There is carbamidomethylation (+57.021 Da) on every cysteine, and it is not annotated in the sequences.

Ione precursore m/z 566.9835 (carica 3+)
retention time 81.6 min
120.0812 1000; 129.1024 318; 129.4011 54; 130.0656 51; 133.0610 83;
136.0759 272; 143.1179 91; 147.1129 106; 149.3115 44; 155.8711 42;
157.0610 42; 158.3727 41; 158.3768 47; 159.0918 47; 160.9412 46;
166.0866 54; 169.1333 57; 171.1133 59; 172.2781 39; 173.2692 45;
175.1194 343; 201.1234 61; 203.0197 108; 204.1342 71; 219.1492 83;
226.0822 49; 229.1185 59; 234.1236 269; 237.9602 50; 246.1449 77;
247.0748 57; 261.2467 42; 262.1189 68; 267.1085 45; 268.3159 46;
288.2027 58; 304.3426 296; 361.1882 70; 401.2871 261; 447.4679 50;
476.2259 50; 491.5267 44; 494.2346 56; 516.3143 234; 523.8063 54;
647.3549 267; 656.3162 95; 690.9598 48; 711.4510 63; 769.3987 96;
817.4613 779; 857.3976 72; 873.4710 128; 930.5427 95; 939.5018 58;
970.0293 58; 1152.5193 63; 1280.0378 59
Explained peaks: 120.0812 is imm. F, 817.4613 is y7+, 175.1194 is y1+, 647.3549 is y5+, 401.2871 is y3+, 516.3143 is y4+, 769.3987 is b6+, 656.3162 is b5+, 930.5427 is y8+, 143.1179 is int IG-CO, 201.1234 is int DI-CO, 171.1133 is int IG, 229.1185 is int DI, 939.5018 is b8+, 288.2027 is y2+, 247.0748 is int MD, 494.2346 is int HENI, 267.1085 is int HE
Putative peptide: FKHENIIGIMDIIR (confident, 99%)
Modifications: none
Formula: C77H127N21O20S
Monoisotopic mass: 1697.9287 Da
Cleavages seen: 9 of 13
Stretches of unproven order: F1-N5

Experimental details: The digest was prepared with trypsin. The mass spectrometer was Q Exactive.